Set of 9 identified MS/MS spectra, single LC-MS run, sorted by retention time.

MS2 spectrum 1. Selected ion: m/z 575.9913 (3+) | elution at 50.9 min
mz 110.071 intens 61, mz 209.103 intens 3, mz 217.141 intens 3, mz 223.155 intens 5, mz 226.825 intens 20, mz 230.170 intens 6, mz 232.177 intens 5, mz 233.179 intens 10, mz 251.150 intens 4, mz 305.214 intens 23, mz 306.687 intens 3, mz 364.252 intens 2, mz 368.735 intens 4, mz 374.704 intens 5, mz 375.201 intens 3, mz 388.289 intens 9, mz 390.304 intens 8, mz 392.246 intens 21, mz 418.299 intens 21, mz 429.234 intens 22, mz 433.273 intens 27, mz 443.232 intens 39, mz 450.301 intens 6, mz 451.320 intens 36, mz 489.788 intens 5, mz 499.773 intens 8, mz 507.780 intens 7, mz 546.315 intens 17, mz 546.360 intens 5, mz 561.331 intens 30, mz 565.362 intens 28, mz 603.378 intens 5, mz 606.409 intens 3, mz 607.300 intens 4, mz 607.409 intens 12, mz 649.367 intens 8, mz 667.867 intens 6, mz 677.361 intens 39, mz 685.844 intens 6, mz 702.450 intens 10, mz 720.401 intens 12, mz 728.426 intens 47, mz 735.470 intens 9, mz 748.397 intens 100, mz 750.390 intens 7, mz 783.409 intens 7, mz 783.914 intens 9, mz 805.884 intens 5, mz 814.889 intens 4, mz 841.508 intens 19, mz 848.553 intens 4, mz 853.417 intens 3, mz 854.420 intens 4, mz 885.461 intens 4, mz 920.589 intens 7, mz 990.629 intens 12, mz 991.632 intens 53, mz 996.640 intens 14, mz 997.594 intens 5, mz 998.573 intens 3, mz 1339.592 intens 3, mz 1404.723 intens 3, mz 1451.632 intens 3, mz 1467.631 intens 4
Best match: [TMTpro]-SPGMAHLYNK[TMTpro] 99%
Theoretical neutral mass: 1724.9529 Da
Intensity explained: 54%
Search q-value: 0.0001
Taxon: Bdellovibrio bacteriovorus
Annotated peaks: imm. H = 110.07; internal AH = 209.10; internal HL-CO = 223.16; internal HL = 251.15; whole tag = 305.21; a1 = 364.25; b1 = 392.25; b6^2 = 443.23; y1 = 451.32; y5^2 = 489.79; b7^2 = 499.77; y2 = 565.36; internal PGMAHL = 607.30; a4 = 649.37; y9^2 = 667.87; b4 = 677.36; a5 = 720.40; y3 = 728.43; b5 = 748.40; y4 = 841.51; b6 = 885.46

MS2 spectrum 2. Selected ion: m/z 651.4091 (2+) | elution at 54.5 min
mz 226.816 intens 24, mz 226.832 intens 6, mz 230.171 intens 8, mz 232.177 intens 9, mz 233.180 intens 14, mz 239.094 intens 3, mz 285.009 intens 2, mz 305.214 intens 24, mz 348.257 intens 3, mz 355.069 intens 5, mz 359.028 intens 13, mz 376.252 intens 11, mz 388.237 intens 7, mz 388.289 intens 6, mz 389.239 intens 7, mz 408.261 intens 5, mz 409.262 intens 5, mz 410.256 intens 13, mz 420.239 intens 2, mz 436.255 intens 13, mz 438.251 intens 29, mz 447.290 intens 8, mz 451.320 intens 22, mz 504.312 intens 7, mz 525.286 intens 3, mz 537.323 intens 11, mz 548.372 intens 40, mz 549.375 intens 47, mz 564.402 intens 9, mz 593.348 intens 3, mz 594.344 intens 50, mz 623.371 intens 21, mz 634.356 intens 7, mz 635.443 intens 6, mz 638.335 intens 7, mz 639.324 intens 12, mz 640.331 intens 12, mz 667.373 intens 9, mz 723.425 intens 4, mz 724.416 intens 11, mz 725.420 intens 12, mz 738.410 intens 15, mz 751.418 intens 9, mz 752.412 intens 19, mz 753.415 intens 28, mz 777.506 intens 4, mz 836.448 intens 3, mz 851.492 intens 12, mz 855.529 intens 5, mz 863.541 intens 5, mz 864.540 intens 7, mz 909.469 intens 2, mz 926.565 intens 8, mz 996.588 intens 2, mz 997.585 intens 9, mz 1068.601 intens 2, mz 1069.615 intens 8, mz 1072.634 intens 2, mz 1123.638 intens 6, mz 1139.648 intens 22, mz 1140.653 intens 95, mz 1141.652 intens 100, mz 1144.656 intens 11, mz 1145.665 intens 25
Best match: [TMTpro]-AAGYALK[TMTpro] 90%
Theoretical neutral mass: 1300.8000 Da
Intensity explained: 15%
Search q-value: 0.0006
Taxon: Bdellovibrio bacteriovorus
Annotated peaks: whole tag = 305.21; a1 = 348.26; b1 = 376.25; b2 = 447.29; y1 = 451.32; b3 = 504.31; y2 = 564.40; y3 = 635.44; b4 = 667.37; b5 = 738.41; b6 = 851.49; y5 = 855.53; y6 = 926.57

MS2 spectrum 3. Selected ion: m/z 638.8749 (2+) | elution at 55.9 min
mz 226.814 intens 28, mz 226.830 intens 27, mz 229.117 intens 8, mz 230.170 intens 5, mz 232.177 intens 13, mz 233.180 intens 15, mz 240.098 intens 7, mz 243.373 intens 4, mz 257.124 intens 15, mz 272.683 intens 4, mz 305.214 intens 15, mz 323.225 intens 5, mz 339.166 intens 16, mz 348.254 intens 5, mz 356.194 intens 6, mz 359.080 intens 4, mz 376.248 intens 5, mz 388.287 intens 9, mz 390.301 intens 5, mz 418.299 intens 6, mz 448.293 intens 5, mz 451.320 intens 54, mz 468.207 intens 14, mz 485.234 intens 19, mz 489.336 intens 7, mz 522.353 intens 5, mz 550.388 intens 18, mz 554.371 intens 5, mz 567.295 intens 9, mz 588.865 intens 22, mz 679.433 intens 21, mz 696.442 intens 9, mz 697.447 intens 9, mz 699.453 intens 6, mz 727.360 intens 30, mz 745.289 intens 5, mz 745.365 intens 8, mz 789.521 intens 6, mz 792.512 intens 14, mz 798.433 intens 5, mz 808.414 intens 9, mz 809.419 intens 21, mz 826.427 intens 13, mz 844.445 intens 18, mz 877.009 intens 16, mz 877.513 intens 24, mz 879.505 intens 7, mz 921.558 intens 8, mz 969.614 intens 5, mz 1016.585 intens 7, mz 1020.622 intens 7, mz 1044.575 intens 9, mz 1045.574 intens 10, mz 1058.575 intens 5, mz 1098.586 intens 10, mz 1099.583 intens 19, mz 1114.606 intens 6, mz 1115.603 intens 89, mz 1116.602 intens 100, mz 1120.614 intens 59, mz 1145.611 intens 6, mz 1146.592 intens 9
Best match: [Acetyl]-AIGSNLEVK[TMTpro] 98%
Theoretical neutral mass: 1275.7359 Da
Intensity explained: 23%
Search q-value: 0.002
Taxon: Bdellovibrio bacteriovorus
Annotated peaks: whole tag = 305.21; y1 = 451.32; b5-NH3 = 468.21; b5 = 485.23; y2 = 550.39; y3 = 679.43; b7 = 727.36; y4 = 792.51; a8 = 798.43; b8-H2O = 808.41; b8 = 826.43

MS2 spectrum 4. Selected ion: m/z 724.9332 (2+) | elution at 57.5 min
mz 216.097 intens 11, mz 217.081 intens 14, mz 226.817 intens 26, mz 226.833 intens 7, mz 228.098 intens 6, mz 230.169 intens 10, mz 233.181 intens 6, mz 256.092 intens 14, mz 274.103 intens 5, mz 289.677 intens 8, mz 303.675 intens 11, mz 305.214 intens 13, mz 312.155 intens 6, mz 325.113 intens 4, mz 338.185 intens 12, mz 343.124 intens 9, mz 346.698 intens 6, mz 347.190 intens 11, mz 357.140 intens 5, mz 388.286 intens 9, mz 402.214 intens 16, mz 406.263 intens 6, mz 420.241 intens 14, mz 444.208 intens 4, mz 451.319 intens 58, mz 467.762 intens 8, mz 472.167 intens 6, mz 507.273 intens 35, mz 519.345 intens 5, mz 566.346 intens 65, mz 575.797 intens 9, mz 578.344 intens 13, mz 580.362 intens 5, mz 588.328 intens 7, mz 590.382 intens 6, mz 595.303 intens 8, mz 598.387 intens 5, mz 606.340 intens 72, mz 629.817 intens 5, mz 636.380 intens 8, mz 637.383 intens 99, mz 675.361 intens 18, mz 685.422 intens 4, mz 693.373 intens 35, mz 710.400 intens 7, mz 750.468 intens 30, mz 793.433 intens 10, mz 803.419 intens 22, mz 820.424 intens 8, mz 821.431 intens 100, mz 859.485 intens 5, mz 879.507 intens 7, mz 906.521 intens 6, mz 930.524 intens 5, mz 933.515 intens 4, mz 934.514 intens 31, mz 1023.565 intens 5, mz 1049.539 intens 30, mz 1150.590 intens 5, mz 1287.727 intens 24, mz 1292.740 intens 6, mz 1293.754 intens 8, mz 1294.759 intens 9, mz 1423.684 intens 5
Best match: [TMTpro]-TLASSSFK[TMTpro] 90%
Theoretical neutral mass: 1447.8532 Da
Intensity explained: 10%
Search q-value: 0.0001
Taxon: Bdellovibrio bacteriovorus
Annotated peaks: whole tag = 305.21; b1 = 406.26; y1 = 451.32; b2 = 519.35; b3 = 590.38; y2 = 598.39; y3 = 685.42; y5 = 859.49; y6 = 930.52

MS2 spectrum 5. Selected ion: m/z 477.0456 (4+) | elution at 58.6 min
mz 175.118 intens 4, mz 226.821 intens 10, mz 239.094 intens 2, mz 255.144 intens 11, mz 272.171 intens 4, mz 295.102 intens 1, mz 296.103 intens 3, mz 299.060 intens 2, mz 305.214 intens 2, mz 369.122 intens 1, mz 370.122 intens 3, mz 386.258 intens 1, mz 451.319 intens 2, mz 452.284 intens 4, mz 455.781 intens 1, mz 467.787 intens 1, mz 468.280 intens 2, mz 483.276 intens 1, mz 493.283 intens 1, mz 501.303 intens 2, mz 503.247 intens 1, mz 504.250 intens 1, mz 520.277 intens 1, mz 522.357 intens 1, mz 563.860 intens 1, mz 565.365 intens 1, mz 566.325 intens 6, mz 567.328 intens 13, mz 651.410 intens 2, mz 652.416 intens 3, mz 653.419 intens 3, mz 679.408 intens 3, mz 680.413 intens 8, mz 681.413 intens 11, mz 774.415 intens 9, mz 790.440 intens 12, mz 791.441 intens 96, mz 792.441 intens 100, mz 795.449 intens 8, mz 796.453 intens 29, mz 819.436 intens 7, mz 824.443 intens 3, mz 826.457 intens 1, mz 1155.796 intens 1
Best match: [TMTpro]-FLEK[TMTpro]QEAK[TMTpro] 90%
Theoretical neutral mass: 1904.1553 Da
Intensity explained: 4%
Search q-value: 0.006
Taxon: Bdellovibrio bacteriovorus
Annotated peaks: whole tag = 305.21; y1 = 451.32; b1 = 452.28; y2 = 522.36; b4^2 = 563.86; b2 = 565.37; y3 = 651.41

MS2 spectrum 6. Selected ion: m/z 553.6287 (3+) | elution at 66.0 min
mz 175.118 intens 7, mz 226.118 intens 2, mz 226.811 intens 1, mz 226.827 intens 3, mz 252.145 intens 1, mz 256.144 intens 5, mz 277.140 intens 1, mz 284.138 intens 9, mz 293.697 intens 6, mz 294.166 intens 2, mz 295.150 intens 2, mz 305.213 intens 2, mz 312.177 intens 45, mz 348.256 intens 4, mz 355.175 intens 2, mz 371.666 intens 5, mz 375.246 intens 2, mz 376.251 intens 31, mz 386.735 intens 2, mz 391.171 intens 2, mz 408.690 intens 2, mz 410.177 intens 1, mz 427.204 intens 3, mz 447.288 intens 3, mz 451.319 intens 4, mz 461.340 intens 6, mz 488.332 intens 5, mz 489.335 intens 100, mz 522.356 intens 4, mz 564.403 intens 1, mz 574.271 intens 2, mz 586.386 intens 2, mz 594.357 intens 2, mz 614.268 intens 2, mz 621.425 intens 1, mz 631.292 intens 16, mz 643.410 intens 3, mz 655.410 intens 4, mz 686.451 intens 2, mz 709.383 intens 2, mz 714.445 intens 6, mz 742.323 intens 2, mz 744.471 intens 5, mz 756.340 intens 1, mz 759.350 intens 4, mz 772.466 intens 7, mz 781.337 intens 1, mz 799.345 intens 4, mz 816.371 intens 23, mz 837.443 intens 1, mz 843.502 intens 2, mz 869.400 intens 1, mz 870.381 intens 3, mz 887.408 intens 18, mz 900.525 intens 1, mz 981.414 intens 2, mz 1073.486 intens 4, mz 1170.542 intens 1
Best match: [TMTpro]-ALPWAGQGFDHR 99%
Theoretical neutral mass: 1657.8650 Da
Intensity explained: 84%
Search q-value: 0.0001
Taxon: Bdellovibrio bacteriovorus
Annotated peaks: y1 = 175.12; internal PW-CO = 256.14; internal PW = 284.14; y2-H2O = 294.17; y2-NH3 = 295.15; whole tag = 305.21; y2 = 312.18; a1 = 348.26; internal PWA = 355.18; y6-NH3^2 = 371.67; b1 = 376.25; y7^2 = 408.69; y3-NH3 = 410.18; y3 = 427.20; a2 = 461.34; b2 = 489.34; y4 = 574.27; b3 = 586.39; y5-NH3 = 614.27; y5 = 631.29; y6-NH3 = 742.32; a4 = 744.47; y6 = 759.35; b4 = 772.47; y7-NH3 = 799.35; y7 = 816.37; b5 = 843.50; y8-H2O = 869.40; y8-NH3 = 870.38; y8 = 887.41; b6 = 900.53; y9 = 1073.49; y10 = 1170.54

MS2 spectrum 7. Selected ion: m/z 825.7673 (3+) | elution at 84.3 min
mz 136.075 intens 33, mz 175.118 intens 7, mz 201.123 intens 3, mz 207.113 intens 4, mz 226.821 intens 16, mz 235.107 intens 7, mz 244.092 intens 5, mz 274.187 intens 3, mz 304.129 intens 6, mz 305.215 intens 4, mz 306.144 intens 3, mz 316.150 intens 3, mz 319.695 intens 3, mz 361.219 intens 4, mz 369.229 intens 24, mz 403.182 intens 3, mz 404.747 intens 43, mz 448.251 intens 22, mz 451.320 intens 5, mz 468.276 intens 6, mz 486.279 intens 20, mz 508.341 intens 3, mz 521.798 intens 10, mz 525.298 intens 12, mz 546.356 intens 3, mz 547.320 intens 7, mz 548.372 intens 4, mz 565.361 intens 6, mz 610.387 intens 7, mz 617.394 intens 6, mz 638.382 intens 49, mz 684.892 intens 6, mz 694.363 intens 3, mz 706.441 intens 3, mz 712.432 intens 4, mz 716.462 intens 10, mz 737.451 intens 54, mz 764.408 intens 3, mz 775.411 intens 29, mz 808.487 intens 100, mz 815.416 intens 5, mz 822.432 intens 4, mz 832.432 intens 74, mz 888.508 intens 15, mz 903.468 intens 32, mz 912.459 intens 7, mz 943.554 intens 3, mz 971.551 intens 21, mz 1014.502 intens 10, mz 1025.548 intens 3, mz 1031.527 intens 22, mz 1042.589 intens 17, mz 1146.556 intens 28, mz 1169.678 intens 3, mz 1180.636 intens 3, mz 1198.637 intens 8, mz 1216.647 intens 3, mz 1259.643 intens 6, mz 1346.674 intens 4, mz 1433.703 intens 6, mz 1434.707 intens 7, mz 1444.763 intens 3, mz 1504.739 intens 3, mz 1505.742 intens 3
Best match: [TMTpro]-YGIVAYASSLDQAGPMVSSVR 99%
Theoretical neutral mass: 2474.2800 Da
Intensity explained: 74%
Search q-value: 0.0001
Taxon: Bdellovibrio bacteriovorus
Annotated peaks: imm. Y = 136.08; y1 = 175.12; internal SL = 201.12; internal AY-CO = 207.11; internal AY = 235.11; internal DQ = 244.09; y2 = 274.19; whole tag = 305.22; internal AYA = 306.14; internal SLD = 316.15; y3 = 361.22; internal SSLD = 403.18; y4 = 448.25; b1 = 468.28; b2 = 525.30; y5 = 547.32; a3 = 610.39; b3 = 638.38; b4 = 737.45; y7 = 775.41; b5 = 808.49; y8 = 832.43; y9 = 903.47; a6 = 943.55; b6 = 971.55; y10-NH3 = 1014.50; y10 = 1031.53; b7 = 1042.59; y11 = 1146.56; b9-H2O = 1198.64; b9 = 1216.65; y12 = 1259.64; y13 = 1346.67; y14 = 1433.70; y14 13C = 1434.71; b11 = 1444.76; y15 = 1504.74; y15 13C = 1505.74
Probably mixed in: [TMTpro]-DYTLDIHDENGK[TMTpro]APLLSVFGGK[TMTpro] [z=4] - y1 = 451.32; y2 = 508.34; y3 = 565.36; y4 = 712.43; b5 = 912.46; b6 = 1025.55

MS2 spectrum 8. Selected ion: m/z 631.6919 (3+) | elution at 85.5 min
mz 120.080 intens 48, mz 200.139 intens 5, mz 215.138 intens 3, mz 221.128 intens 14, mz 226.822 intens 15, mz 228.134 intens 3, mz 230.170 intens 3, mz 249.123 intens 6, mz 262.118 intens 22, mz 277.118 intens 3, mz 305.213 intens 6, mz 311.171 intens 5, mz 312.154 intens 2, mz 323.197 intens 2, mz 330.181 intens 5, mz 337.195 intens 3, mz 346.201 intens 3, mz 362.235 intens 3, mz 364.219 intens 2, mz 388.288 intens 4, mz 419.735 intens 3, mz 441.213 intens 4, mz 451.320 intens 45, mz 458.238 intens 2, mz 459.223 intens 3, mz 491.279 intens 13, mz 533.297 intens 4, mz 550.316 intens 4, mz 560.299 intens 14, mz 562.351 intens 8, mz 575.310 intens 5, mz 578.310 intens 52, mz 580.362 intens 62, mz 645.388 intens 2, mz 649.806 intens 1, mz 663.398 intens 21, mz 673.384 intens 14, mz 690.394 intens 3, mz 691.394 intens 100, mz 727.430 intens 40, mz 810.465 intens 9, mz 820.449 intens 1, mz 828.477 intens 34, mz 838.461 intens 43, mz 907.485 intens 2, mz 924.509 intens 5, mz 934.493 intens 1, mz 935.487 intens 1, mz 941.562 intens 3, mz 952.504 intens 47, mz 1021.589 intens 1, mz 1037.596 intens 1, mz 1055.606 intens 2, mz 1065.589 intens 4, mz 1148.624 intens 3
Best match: [TMTpro]-GESIFNITFEK[TMTpro] 99%
Theoretical neutral mass: 1892.0541 Da
Intensity explained: 90%
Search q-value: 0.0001
Taxon: Bdellovibrio bacteriovorus
Annotated peaks: imm. F = 120.08; internal NI-CO = 200.14; internal IT = 215.14; internal TF-CO = 221.13; internal NI = 228.13; internal TF = 249.12; internal FN = 262.12; internal FE = 277.12; whole tag = 305.21; b1 = 362.24; y3^2 = 364.22; y1 = 451.32; b2 = 491.28; a3 = 550.32; b3-H2O = 560.30; y2-H2O = 562.35; b3 = 578.31; y2 = 580.36; a4 = 663.40; b4-H2O = 673.38; b4 = 691.39; y3 = 727.43; y4-H2O = 810.47; b5-H2O = 820.45; y4 = 828.48; b5 = 838.46; a6 = 924.51; b6-H2O = 934.49; y5 = 941.56; b6 = 952.50; y6-H2O = 1037.60; y6 = 1055.61; b7 = 1065.59; b8-H2O = 1148.62

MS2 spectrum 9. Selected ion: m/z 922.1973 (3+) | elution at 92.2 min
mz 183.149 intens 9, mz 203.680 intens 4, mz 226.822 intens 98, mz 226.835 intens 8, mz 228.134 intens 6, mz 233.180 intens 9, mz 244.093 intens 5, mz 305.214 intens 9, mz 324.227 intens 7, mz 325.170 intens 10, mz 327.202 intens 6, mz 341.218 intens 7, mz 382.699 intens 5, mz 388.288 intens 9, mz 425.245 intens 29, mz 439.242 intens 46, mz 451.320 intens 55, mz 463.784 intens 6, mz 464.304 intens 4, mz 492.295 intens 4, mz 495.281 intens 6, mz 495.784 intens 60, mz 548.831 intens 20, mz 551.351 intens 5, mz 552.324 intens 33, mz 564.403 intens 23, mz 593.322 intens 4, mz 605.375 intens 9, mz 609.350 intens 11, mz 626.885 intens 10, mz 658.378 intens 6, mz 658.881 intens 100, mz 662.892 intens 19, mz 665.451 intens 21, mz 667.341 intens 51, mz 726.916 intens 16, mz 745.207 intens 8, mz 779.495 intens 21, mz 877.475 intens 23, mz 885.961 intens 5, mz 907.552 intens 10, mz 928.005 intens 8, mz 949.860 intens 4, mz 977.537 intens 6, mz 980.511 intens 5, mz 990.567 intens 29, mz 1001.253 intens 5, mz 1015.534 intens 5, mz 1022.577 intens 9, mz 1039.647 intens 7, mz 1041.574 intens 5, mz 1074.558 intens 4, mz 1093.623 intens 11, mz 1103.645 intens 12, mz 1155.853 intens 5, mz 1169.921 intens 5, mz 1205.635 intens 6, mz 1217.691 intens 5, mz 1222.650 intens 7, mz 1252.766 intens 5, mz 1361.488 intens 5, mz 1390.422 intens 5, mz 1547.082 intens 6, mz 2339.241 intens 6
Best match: [TMTpro]-NTM[Oxidation]PILINVLLEADQNTLK[TMTpro] 99%
Theoretical neutral mass: 2763.5701 Da
Intensity explained: 34%
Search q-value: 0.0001
Taxon: Bdellovibrio bacteriovorus
Annotated peaks: whole tag = 305.21; y3-H2O^2 = 324.23; internal INV = 327.20; internal LIN = 341.22; y1 = 451.32; internal PILIN = 551.35; y2 = 564.40; y3 = 665.45; b3 = 667.34; y4 = 779.50; b5 = 877.48; y5 = 907.55; b6 = 990.57; y6 = 1022.58; b7-CH4SO = 1039.65; y7 = 1093.62; b7 = 1103.65; y8-NH3 = 1205.64; b8 = 1217.69; y8 = 1222.65

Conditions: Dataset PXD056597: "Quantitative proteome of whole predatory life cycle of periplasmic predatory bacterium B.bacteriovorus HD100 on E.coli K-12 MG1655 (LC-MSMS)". Species of origin: Bdellovibrio bacteriovorus HD100. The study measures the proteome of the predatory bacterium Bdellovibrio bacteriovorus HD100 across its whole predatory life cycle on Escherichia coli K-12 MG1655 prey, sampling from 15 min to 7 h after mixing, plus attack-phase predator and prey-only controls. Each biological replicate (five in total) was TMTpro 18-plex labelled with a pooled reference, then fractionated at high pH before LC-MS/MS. Cell pellets boiled in SDS/DTT, SP3 cleanup, trypsin digestion, TMTpro 18-plex labelling with pooled reference, high-pH reversed-phase prefractionation into 9 pools, nano-LC C18 DDA on Orbitrap with HCD. Conditions of this sample: strain: HD100 and K-12 MG1655; material: cell pellet; genotype: wild type; medium: Ca/HEPES buffer. Proteins were cut into peptides with trypsin. Recorded on Orbitrap Fusion Lumos.